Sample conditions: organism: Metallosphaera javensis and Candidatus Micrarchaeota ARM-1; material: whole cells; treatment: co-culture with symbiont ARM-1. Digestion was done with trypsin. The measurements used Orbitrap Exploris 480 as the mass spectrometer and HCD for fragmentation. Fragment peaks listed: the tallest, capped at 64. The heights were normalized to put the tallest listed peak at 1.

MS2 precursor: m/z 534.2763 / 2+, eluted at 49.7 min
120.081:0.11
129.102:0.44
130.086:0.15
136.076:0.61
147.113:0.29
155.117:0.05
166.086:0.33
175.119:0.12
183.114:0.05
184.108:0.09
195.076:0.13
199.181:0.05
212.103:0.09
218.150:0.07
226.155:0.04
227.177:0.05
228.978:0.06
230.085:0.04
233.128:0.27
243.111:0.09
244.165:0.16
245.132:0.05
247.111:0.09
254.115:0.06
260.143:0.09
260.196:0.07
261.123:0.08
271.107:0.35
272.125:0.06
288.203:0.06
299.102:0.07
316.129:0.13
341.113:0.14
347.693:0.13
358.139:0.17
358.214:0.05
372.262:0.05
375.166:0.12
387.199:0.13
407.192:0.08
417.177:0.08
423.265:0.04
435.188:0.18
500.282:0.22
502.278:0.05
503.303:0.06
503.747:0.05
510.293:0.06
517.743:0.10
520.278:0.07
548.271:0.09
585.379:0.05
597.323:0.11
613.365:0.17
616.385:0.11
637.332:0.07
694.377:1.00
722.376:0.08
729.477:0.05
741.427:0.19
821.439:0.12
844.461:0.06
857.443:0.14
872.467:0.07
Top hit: VM(+15.99)VDEFLAK - highly likely, 90%
Modifications: oxidation on M2; Formula: C48H78N10O15S; Precursor error: +1.1 ppm; Explained intensity: 19%; Cleavages seen: 4 of 8; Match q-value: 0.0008; Precursor neutral mass: 1066.538 Da; Stretches of unproven order: V1-M2, D4-L7
Explained peaks:
120.08: immonium F
129.10: y1-H2O
130.09: y1-NH3
147.11: y1
183.11: b2-CH4SO
218.15: y2
247.11: b2
502.28: parent-CH4SO²⁺
722.38: y6
821.44: y7
857.44: b8-CH4SO
Another precursor seems to contribute: RTEILQMLLMKPK [z=3] - y2 244.17, y3 372.26, b3 387.20, b4 500.28, y4 503.30, b5 613.37, y5 616.39, b6 741.43, b7 872.47